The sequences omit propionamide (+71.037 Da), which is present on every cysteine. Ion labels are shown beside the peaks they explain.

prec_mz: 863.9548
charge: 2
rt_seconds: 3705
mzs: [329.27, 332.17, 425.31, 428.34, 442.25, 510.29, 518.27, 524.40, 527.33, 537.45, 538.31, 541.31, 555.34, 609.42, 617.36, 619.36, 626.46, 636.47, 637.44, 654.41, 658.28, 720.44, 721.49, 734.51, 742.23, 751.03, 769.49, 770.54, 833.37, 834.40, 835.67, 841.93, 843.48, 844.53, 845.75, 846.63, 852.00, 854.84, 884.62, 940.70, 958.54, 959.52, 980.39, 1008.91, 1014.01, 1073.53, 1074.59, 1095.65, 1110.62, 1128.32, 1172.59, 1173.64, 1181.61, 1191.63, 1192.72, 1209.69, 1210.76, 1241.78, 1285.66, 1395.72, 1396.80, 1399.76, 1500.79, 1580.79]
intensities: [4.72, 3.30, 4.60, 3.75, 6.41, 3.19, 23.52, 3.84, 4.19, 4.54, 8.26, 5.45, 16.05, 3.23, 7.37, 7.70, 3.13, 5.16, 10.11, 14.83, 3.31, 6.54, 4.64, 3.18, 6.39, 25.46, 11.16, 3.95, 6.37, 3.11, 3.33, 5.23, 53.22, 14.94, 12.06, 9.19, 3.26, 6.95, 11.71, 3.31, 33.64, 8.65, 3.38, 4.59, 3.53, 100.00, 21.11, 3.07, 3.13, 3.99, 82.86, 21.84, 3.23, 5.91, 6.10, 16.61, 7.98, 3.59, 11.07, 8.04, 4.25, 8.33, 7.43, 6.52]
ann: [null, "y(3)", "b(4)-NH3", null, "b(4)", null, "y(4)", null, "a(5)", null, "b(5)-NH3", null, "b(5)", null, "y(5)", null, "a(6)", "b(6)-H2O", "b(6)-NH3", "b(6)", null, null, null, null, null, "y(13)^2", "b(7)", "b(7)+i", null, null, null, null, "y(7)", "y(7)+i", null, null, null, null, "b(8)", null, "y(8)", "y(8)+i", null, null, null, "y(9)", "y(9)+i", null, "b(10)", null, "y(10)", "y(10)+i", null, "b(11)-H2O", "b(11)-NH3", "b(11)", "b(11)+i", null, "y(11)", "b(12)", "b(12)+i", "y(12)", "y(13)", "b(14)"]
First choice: LITNLVDDPEVWNAK, almost certain, 99%
Formula: C78H123N19O25
Calculated mass: 1725.8938 Da
Backbone bonds with an ion: 11 of 14
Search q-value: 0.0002
Neutral mass: 1725.895 Da
Residues the ladder does not order: P9-E10, N13-A14

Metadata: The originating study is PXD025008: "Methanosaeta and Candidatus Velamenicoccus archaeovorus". The protease here was trypsin. The spectra come from LTQ Orbitrap Velos, and fragmentation was by CID. Fragment m/z values are accurate only to about 0.5.